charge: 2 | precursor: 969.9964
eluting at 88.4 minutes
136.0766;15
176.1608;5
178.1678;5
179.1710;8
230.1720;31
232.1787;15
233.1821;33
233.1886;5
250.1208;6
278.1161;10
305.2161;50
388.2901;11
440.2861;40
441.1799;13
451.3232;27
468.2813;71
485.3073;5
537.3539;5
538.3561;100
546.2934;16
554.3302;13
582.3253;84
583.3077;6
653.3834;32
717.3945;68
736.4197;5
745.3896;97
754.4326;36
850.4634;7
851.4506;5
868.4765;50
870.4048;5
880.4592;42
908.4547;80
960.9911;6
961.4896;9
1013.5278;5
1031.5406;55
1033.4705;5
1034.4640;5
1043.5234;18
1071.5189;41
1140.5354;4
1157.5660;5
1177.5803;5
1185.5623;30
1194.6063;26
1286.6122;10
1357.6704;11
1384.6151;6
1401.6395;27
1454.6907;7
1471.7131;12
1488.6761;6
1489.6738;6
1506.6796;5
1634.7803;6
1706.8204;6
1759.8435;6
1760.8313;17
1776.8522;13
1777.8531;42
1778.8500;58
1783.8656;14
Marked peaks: 451.3232 y(1) +K(tmtpro), 538.3561 y(2) +S, 653.3834 y(3) +D, 754.4326 y(4) +T, 868.4765 y(5) +N, 1031.5406 y(6) +Y, 1194.6063 y(7) +Y, 1357.6704 y(8) +Y, 1471.7131 y(9) +N, 468.2813 b(1) +(tmtpro)-Y, 582.3253 b(2) +N, 745.3896 b(3) +Y, 908.4547 b(4) +Y, 1071.5189 b(5) +Y, 1185.5623 b(6) +N, 1286.6122 b(7) +T, 1401.6395 b(8) +D, 1488.6761 b(9) +S, 736.4197 y(4)-H2O, 850.4634 y(5)-H2O, 851.4506 y(5)-NH3, 1013.5278 y(6)-H2O, 1177.5803 y(7)-NH3, 1454.6907 y(9)-NH3, 1384.6151 b(8)-NH3, 440.2861 a(1), 554.3302 a(2), 717.3945 a(3), 880.4592 a(4), 1043.5234 a(5), 1157.5660 a(6), 960.9911 precursor-H2O^2+, 961.4896 precursor-NH3^2+, 250.1208 int(NY-CO), 278.1161 int(NY), 441.1799 int(NYY), 136.0766 imm. Y, 305.2161 cleaved tag, 1489.6738 b(9) isotope
Possible identities:
* (tmtpro)-YNYYYNTDSK(tmtpro) [99%]
Elemental formula: C77[13C]14H129N15[15N]4O27 | Calculated mass: 1937.9656 Da | Intensity explained: 77% | From protein: Ras GTPase-activating-like protein IQGAP2 (Iqgap2, Q3UQ44) | Residues: 609-618 | Protein's organism: Mus musculus | Neutral mass: 1937.978 Da

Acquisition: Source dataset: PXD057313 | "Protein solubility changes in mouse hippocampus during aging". Species: Mus musculus. The study examines how protein solubility changes in the mouse hippocampus during aging, profiling soluble and insoluble protein fractions. Samples from different ages and fractions were labelled with 18-plex TMT, pooled, and fractionated by basic pH reverse phase chromatography, so each run holds all conditions. The enzyme used for digestion was trypsin. Run on Orbitrap Exploris 480, fragmented with HCD.